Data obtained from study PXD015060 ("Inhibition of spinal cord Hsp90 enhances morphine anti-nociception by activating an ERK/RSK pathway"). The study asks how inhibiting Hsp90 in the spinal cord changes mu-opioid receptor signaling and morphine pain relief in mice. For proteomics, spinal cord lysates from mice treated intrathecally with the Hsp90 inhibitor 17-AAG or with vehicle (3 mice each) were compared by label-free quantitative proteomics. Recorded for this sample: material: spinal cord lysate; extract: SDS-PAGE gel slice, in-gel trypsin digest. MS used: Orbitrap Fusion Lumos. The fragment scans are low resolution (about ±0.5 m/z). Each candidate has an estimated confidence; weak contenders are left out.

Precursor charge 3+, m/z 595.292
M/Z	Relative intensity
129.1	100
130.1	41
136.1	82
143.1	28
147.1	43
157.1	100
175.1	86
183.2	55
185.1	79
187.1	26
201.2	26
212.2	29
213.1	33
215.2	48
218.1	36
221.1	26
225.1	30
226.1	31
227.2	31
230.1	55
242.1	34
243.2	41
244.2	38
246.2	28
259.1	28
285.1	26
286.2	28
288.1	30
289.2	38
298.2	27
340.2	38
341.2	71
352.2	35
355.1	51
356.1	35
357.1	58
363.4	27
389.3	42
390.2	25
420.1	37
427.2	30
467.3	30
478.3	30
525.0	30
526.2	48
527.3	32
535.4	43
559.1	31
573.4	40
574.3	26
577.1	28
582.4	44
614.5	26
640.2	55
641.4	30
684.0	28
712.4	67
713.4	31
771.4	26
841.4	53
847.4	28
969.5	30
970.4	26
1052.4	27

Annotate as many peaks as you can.
| m/z | ion |
|---|---|
| 175.1 | y1 +R |
| 288.1 | y2 +I |
| 389.3 | y3 +T |
| 526.2 | y4 +H |
| 712.4 | y6 +GE |
| 841.4 | y7 +E |
| 969.5 | y8 +Q |
| 559.1 | y9^2 +M(ox) |
| 185.1 | b2 +SP |
| 298.2 | b3 +L |
| 427.2 | b4 +E |
| 157.1 | a2 or y1-H2O |
| 713.4 | y6+i |

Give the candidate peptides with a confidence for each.
SPLELQM(ox)QEGEHTIR
Estimated confidence: confident, 99%
Next best: none found